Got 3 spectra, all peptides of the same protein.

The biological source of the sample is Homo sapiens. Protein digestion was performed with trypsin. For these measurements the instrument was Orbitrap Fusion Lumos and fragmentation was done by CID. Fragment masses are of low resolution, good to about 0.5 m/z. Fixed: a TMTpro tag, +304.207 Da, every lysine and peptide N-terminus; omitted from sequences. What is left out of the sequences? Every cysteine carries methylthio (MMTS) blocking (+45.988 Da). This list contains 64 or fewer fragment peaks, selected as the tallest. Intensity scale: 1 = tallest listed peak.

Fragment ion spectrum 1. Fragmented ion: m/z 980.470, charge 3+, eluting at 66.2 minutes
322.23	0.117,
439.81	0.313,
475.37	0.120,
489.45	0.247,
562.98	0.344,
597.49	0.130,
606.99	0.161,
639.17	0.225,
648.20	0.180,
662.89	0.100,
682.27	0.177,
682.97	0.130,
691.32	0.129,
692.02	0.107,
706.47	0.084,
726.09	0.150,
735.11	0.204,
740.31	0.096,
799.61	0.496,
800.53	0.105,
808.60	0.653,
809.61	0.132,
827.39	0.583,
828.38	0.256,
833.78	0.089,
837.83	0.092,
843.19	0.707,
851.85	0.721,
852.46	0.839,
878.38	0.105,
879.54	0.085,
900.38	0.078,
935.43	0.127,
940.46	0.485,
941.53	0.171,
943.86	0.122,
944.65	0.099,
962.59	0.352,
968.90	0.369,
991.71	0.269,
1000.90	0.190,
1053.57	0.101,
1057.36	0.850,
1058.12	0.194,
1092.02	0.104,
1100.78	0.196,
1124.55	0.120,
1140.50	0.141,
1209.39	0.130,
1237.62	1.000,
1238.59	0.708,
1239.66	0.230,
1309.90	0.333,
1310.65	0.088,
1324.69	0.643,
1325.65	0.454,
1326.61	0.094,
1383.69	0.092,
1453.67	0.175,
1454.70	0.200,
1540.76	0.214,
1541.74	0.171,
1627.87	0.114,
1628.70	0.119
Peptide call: TYHGDVFSTSSESPSIISSESDFR (prob. 0.99)
Fragment ions:
y2	322.23
b5(2+)	439.81
b6(2+)	489.45
b7(2+)	562.98
y12(2+)	662.89
b3	706.47
y6	740.31
b12-H2O(2+)	799.61
b12(2+)	808.60
y7	827.39
y7 iso1	828.38
b13-H2O(2+)	843.19
b13(2+)	851.85
b5	878.38
b14(2+)	900.38
y8	940.46
y8 iso1	941.53
b15(2+)	943.86
b16-H2O(2+)	991.71
b16(2+)	1000.90
y9	1053.57
b17(2+)	1057.36
b18(2+)	1100.78
b7	1124.55
y10	1140.50
y11	1237.62
y11 iso1	1238.59
b22(2+)	1309.90
y12	1324.69
y12 iso1	1325.65
y13	1453.67
y14	1540.76
y14 iso1	1541.74
y15	1627.87
y15 iso1	1628.70

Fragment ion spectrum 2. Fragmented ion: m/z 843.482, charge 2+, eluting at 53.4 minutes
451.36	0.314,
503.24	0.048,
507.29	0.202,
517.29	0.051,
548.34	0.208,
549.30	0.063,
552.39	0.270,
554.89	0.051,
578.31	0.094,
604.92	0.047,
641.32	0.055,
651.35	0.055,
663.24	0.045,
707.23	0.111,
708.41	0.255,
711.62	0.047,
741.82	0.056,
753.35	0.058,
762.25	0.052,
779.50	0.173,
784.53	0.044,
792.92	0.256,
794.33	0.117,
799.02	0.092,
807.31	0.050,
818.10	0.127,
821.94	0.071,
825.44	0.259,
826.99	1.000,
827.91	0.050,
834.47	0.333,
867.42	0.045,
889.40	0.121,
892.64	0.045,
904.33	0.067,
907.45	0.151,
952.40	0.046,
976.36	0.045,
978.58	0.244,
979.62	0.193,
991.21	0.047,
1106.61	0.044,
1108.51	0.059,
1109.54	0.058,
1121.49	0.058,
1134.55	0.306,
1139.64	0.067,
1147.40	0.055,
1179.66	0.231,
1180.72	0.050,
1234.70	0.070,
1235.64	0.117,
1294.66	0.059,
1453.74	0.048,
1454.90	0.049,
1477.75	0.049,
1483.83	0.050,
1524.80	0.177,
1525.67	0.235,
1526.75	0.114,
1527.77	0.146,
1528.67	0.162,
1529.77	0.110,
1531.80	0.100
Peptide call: SDAESLAGVTK (prob. 0.99)
Fragment ions:
y1	451.36
b2	507.29
y2	552.39
y8(2+)	554.89
b3	578.31
y3	651.35
b4	707.23
y4	708.41
y5	779.50
b5	794.33
p-H2O(2+)	834.47
b6-H2O	889.40
y6	892.64
b6	907.45
b7	978.58
y7	979.62
a9	1106.61
y8	1108.51
b9	1134.55
y9	1179.66
y9 iso1	1180.72
b10	1235.64
y10	1294.66

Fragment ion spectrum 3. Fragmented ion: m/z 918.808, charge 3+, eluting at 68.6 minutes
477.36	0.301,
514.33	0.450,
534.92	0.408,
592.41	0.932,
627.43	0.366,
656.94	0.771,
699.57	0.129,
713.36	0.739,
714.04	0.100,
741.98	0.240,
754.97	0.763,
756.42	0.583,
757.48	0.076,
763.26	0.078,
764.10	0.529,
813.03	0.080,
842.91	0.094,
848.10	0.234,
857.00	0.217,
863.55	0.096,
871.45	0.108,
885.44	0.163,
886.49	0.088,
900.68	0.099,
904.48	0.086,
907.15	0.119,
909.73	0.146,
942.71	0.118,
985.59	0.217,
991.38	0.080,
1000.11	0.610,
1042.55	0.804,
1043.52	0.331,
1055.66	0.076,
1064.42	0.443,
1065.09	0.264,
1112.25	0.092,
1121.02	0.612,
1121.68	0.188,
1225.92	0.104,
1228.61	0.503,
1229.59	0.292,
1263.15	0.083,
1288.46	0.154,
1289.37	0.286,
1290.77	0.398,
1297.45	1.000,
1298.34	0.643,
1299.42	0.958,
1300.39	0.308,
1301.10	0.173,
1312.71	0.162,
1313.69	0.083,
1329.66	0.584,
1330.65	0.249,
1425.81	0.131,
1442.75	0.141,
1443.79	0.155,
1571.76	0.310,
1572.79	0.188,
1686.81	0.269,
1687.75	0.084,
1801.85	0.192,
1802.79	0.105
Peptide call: KTDDDEITWGNDELPIER (prob. 0.99)
Fragment ions:
b3(2+)	477.36
y4	514.33
b4(2+)	534.92
b5(2+)	592.41
y5	627.43
b6(2+)	656.94
b7(2+)	713.36
y6	756.42
y6 iso1	757.48
b8(2+)	764.10
b9-H2O(2+)	848.10
b9(2+)	857.00
y7	871.45
b10(2+)	885.44
b11(2+)	942.71
y8	985.59
b12(2+)	1000.11
y9	1042.55
y9 iso1	1043.52
b13-H2O(2+)	1055.66
b13(2+)	1064.42
b14-H2O(2+)	1112.25
b14(2+)	1121.02
y10	1228.61
y10 iso1	1229.59
b17(2+)	1290.77
b6	1312.71
b6 iso1	1313.69
y11	1329.66
y11 iso1	1330.65
b7	1425.81
y12	1442.75
y12 iso1	1443.79
y13	1571.76
y13 iso1	1572.79
y14	1686.81
y14 iso1	1687.75
y15	1801.85
y15 iso1	1802.79

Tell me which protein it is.
Tyrosine-protein phosphatase non-receptor type 13 (PTPN13, Q12923).